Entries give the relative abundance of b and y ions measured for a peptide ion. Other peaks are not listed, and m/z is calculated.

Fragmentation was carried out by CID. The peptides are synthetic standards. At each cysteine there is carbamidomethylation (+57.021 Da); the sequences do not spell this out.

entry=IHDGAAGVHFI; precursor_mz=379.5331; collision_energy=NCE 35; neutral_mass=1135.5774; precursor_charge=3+
mass/charge | Abundance | ion
132.102 | 4 | y1
247.622 | 10 | b5++
251.150 | 4 | b2
258.152 | 5 | y4++
279.170 | 6 | y2
283.140 | 54 | b6++
286.663 | 100 | y5++
311.651 | 12 | b7++
322.182 | 93 | y6++
357.700 | 6 | y7++
361.185 | 16 | b8++
416.229 | 13 | y3
423.199 | 3 | b4
429.714 | 6 | b9++
443.725 | 2 | y9++
494.236 | 63 | b5
503.249 | 27 | b10++
512.254 | 23 | y10++
515.298 | 26 | y4
565.273 | 35 | b6
572.319 | 91 | y5
622.294 | 3 | b7
643.356 | 10 | y6

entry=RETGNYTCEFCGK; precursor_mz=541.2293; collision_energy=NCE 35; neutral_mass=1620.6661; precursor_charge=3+
mass/charge | Abundance | ion
204.134 | 10 | y2
286.151 | 2 | b2
361.167 | 22 | b6++
364.165 | 17 | y3
387.199 | 2 | b3
400.657 | 56 | y6++
411.691 | 95 | b7++
444.220 | 5 | b4
451.181 | 39 | y7++
491.706 | 29 | b8++
511.233 | 49 | y4
532.712 | 56 | y8++
556.227 | 22 | b9++
558.263 | 24 | b5
629.761 | 24 | b10++
640.276 | 51 | y5
709.777 | 46 | b11++
721.326 | 41 | b6
738.288 | 12 | b12++
800.307 | 100 | y6
822.374 | 22 | b7
901.354 | 17 | y7

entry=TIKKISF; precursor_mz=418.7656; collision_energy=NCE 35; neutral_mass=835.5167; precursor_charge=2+
mass/charge | Abundance | ion
166.086 | 6 | y1
215.139 | 16 | b2
253.118 | 8 | y2
311.700 | 7 | y5++
336.226 | 4 | b6++
366.202 | 1 | y3
368.242 | 11 | y6++
471.329 | 3 | b4
494.297 | 12 | y4
584.413 | 9 | b5
622.392 | 100 | y5
671.445 | 5 | b6
735.476 | 1 | y6

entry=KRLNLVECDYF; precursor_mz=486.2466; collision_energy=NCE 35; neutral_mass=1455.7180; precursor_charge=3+
mass/charge | Abundance | ion
166.086 | 27 | y1
329.150 | 4 | y2
362.745 | 2 | b6++
427.266 | 9 | b7++
507.282 | 4 | b8++
564.795 | 45 | b9++
646.327 | 100 | b10++

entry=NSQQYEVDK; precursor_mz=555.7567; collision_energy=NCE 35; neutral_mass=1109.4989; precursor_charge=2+
mass/charge | Abundance | ion
202.082 | 16 | b2
245.629 | 2 | y4++
262.140 | 24 | y2
330.141 | 17 | b3
361.208 | 26 | y3
391.190 | 1 | y6++
455.219 | 42 | y7++
458.199 | 16 | b4
490.251 | 38 | y4
498.735 | 59 | y8++
621.263 | 14 | b5
653.314 | 64 | y5
750.305 | 14 | b6
781.373 | 100 | y6
849.374 | 16 | b7
909.431 | 73 | y7
964.401 | 18 | b8
996.463 | 4 | y8

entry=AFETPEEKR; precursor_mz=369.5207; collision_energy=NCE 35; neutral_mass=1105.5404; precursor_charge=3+
mass/charge | Abundance | ion
216.632 | 3 | y3++
219.113 | 22 | b2
303.214 | 2 | y2
329.680 | 5 | y5++
348.155 | 2 | b3
380.203 | 15 | y6++
444.725 | 100 | y7++
518.259 | 19 | y8++
658.352 | 1 | y5

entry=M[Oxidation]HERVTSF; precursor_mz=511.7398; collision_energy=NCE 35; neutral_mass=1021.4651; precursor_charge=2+
mass/charge | Abundance | ion
166.086 | 21 | y1
253.118 | 48 | y2
285.102 | 29 | b2
335.160 | 12 | b5++
354.166 | 15 | y3
385.684 | 69 | b6++
414.144 | 17 | b3
429.200 | 100 | b7++
438.222 | 46 | y7++
453.234 | 6 | y4
570.245 | 12 | b4
609.336 | 25 | y5
669.314 | 38 | b5
738.378 | 67 | y6
770.361 | 52 | b6
857.393 | 10 | b7
875.437 | 10 | y7

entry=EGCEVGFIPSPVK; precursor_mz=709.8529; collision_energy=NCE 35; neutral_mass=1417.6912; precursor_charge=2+
mass/charge | Abundance | ion
343.234 | 8 | y3
347.102 | 3 | b3
430.266 | 4 | y4
472.284 | 1 | y9++
476.145 | 6 | b4
527.319 | 100 | y5
575.213 | 18 | b5
616.821 | 6 | y11++
632.234 | 9 | b6
640.403 | 52 | y6
645.332 | 11 | y12++
779.303 | 15 | b7
787.471 | 13 | y7
844.493 | 99 | y8
892.387 | 40 | b8
943.561 | 20 | y9
989.440 | 3 | b9
1072.604 | 8 | y10
1076.472 | 5 | b10
1272.593 | 6 | b12

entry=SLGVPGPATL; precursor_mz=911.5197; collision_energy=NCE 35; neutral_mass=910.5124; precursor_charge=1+
mass/charge | Abundance | ion
401.239 | 3 | y4
555.314 | 100 | y6
654.382 | 1 | y7
679.377 | 3 | b8
711.404 | 2 | y8
780.425 | 7 | b9

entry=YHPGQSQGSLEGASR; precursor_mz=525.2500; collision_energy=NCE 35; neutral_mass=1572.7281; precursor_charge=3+
mass/charge | Abundance | ion
175.119 | 2 | y1
228.106 | 1 | b4++
260.130 | 1 | y5++
262.151 | 7 | y2
301.130 | 28 | b2
316.672 | 7 | y6++
333.188 | 8 | y3
335.651 | 4 | b6++
360.188 | 4 | y7++
388.698 | 5 | y8++
390.210 | 100 | y4
399.680 | 25 | b7++
428.191 | 9 | b8++
452.728 | 5 | y9++
455.204 | 4 | b4
471.707 | 25 | b9++
496.244 | 9 | y10++
519.252 | 64 | y5
583.262 | 26 | b5
592.770 | 88 | b11++
621.281 | 11 | b12++
632.336 | 26 | y6
637.310 | 39 | y13++
656.799 | 8 | b13++
670.294 | 6 | b6
700.315 | 3 | b14++
719.368 | 8 | y7
776.390 | 28 | y8
798.353 | 9 | b7
855.374 | 4 | b8
942.406 | 6 | b9
1055.490 | 2 | b10